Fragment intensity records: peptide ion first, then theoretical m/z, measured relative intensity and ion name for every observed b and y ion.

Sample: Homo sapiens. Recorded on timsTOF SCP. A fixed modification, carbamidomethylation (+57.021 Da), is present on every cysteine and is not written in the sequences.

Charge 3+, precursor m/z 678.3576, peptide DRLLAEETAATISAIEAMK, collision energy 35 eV
1105.592   31 [y11]
1070.548   33 [b10]
1034.555   73 [y10]
999.511   48 [b9]
963.518   22 [y9]
959.519   35 [y18^2]
928.473   45 [b8]
862.470   33 [y8]
827.426   9 [b7]
749.386   100 [y7]
698.383   41 [b6]
686.359   20 [b13^2]
662.354   49 [y6]
642.843   16 [b12^2]
591.317   54 [y5]
586.301   54 [b11^2]
569.341   33 [b5]
535.777   53 [b10^2]
517.781   53 [y10^2]
498.303   35 [b4]
482.263   66 [y9^2]
478.233   35 [y4]
464.740   38 [b8^2]
349.190   61 [y3]
278.153   50 [y2]

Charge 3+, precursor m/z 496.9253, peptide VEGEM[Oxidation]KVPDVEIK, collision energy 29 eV
1074.586   17 [y9]
927.551   35 [y8]
799.456   32 [y7]
789.381   23 [b7]
700.388   36 [y6]
695.350   73 [y12^2]
690.313   24 [b6]
630.829   23 [y11^2]
603.335   70 [y5]
602.318   44 [y10^2]
562.218   41 [b5]
537.797   37 [y9^2]
501.234   13 [b9^2]
488.308   36 [y4]
415.182   40 [b4]
389.239   34 [y3]
350.697   100 [y6^2]
286.140   55 [b3]
260.197   35 [y2]
229.118   35 [b2]

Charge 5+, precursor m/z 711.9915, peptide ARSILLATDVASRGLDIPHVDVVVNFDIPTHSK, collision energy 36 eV
1043.592   50 [b20^2]
944.484   65 [y8]
941.541   48 [b9]
820.460   80 [b16^2]
797.415   26 [y7]
725.467   38 [b7]
682.388   48 [y6]
569.304   62 [y5]
556.327   6 [b11^2]
472.251   95 [y4]
399.211   100 [y7^2]
371.204   62 [y3]
285.156   96 [y5^2]

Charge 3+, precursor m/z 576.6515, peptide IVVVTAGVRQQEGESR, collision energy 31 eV
989.476   22 [y8]
833.375   19 [y7]
807.932   43 [y15^2]
758.397   100 [y14^2]
733.902   49 [b14^2]
708.863   36 [y13^2]
659.329   58 [y12^2]
608.805   58 [y11^2]
577.258   53 [y5]
573.286   53 [y10^2]
312.228   27 [b3]

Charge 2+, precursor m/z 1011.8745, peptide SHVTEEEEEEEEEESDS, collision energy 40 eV
1457.555   17 [b12]
1199.470   47 [b10]
1070.427   9 [b9]
953.322   75 [y8]
941.385   58 [b8]
824.279   91 [y7]
695.237   68 [y6]
683.299   63 [b6]
566.194   63 [y5]
554.257   84 [b5]
437.151   97 [y4]
425.214   84 [b4]
308.109   100 [y3]

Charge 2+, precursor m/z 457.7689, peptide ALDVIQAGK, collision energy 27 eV
843.493   15 [y8]
730.409   100 [y7]
615.382   48 [y6]
516.314   46 [y5]
403.230   40 [y4]
399.224   19 [b4]
300.155   32 [b3]
275.171   18 [y3]

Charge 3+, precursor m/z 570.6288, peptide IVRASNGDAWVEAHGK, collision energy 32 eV
1070.538   19 [b10]
884.458   10 [b9]
826.421   4 [y7]
813.421   53 [b8]
749.363   32 [y14^2]
698.394   16 [b7]
685.347   21 [b13^2]
641.373   15 [b6]
640.341   63 [y6]
585.307   25 [b11^2]
541.273   100 [y5]
535.773   25 [b10^2]
527.330   22 [b5]
449.233   24 [y8^2]
442.733   43 [b9^2]
440.298   18 [b4]
412.230   57 [y4]
407.214   37 [b8^2]
349.701   36 [b7^2]
341.193   24 [y3]
321.190   28 [b6^2]
320.674   22 [y6^2]
204.134   27 [y2]

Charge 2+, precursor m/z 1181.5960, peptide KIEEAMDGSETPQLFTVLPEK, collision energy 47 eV
1090.472   57 [b10]
874.398   45 [b8]
833.477   39 [y7]
686.408   48 [y6]
486.292   78 [y4]
373.208   100 [y3]

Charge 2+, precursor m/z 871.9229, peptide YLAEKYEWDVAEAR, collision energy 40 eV
1266.611   60 [y10]
1138.516   17 [y9]
1083.515   21 [b8]
975.453   54 [y8]
846.410   61 [y7]
768.393   69 [b6]
660.331   100 [y6]
605.329   63 [b5]
545.304   72 [y5]
477.234   50 [b4]
446.236   54 [y4]
375.199   68 [y3]
277.155   75 [b2]
246.156   57 [y2]

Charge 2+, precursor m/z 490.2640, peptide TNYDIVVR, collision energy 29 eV
878.473   36 [y7]
764.430   82 [y6]
601.367   100 [y5]
486.340   86 [y4]
373.256   47 [y3]
274.187   33 [y2]
216.098   10 [b2]

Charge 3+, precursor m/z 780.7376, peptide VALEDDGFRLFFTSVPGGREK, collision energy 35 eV
1121.069   47 [y20^2]
1116.568   34 [b10]
1085.550   42 [y19^2]
1029.008   6 [y18^2]
964.487   39 [y17^2]
930.500   32 [y9]
849.460   48 [y15^2]
829.453   28 [y8]
742.421   66 [y7]
643.352   99 [y6]
632.322   56 [b11^2]
558.788   74 [b10^2]
546.299   31 [y5]
528.266   45 [b5]
413.239   56 [b4]
322.180   100 [y6^2]
284.197   66 [b3]

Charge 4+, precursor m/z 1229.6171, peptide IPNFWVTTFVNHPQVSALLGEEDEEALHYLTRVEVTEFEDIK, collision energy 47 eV
1376.153   94 [y23^2]
658.335   100 [b5]
651.335   59 [y5]
472.255   83 [b4]
375.224   10 [y3]

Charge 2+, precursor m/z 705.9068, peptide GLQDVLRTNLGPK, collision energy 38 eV
1110.627   33 [b10]
898.547   38 [y8]
785.463   47 [y7]
626.351   47 [b6]
513.267   100 [b5]
414.271   68 [y4]
414.198   69 [b4]
301.187   56 [y3]
299.171   71 [b3]
244.166   96 [y2]

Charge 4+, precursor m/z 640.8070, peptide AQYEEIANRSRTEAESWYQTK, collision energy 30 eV
1012.473   60 [y8]
805.373   100 [b7]
725.362   36 [y5]
539.282   51 [y4]
376.219   40 [y3]
363.166   63 [b3]